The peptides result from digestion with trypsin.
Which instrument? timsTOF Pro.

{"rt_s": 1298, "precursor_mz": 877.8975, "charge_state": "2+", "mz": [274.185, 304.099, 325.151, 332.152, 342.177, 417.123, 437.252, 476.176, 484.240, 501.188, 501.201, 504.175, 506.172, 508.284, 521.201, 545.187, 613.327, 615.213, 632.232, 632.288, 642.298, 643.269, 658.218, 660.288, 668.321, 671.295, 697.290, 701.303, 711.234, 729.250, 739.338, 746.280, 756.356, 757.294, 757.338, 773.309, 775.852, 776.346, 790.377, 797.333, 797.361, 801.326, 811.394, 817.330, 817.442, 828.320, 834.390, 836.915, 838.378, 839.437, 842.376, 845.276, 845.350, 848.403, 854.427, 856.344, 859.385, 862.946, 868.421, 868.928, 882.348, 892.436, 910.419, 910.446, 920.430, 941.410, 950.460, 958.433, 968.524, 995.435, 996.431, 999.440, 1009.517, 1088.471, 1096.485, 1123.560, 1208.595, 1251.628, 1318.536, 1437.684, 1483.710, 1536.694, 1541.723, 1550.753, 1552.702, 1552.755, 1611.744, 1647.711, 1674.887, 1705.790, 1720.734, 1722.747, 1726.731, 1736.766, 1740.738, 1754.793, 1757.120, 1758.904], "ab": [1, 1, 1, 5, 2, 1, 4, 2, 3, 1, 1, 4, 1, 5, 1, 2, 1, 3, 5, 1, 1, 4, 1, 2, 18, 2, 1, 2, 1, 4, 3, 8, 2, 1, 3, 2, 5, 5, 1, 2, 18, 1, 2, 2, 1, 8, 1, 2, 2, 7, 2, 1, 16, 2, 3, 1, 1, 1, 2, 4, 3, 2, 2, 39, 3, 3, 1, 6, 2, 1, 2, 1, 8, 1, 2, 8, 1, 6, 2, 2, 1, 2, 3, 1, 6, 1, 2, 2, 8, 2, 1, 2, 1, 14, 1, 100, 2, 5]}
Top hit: AMN[+0.9840]GEQNVIEC[+57.0215]AYVR
Match confidence: 98%
Mods: deamidation on N3 and carbamidomethylation on C11; Precursor error: +2.3 ppm; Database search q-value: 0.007; Neutral mass: 1753.780 Da; Order not fixed by the main ion series: G4-E5, V14-R15
Assigned peaks:
m/z 274.185: y2+
m/z 437.252: y3+
m/z 508.284: y4+
m/z 668.321: y5+
m/z 797.361: y6+
m/z 910.446: y7+
m/z 1009.517: y8+
m/z 1123.560: y9+
m/z 1251.628: y10+
m/z 1437.684: y12+
m/z 1552.702: y13+
m/z 842.376: y14++
m/z 504.175: b5+
m/z 632.232: b6+
m/z 746.280: b7+
m/z 845.350: b8+
m/z 958.433: b9+
m/z 1318.536: b12+
m/z 892.436: y7-H2O+
m/z 615.213: b6-NH3+
m/z 729.250: b7-NH3+
m/z 828.320: b8-NH3+
m/z 941.410: b9-NH3+
m/z 1754.793: precursor+
m/z 304.099: internal MN[+0.9840]G
m/z 342.177: internal QNV